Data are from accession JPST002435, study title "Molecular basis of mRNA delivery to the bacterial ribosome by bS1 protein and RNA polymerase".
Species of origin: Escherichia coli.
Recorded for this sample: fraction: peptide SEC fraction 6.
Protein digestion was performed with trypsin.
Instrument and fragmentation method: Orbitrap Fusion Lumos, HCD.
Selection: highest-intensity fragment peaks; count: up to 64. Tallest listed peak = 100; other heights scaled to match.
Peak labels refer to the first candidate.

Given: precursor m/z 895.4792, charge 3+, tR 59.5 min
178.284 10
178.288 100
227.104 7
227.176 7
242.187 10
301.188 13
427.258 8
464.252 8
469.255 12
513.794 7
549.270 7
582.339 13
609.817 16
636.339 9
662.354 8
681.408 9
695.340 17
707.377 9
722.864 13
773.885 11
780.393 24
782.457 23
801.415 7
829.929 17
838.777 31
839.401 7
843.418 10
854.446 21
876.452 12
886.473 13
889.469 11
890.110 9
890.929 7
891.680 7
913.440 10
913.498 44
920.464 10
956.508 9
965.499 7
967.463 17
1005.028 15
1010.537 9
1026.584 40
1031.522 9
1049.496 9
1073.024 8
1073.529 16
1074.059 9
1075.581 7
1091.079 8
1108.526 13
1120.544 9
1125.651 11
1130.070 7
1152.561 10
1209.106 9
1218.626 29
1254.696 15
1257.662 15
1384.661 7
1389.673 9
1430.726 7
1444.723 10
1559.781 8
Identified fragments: no assignments
Candidates, best first: unassigned
Precursor neutral mass: 2683.416 Da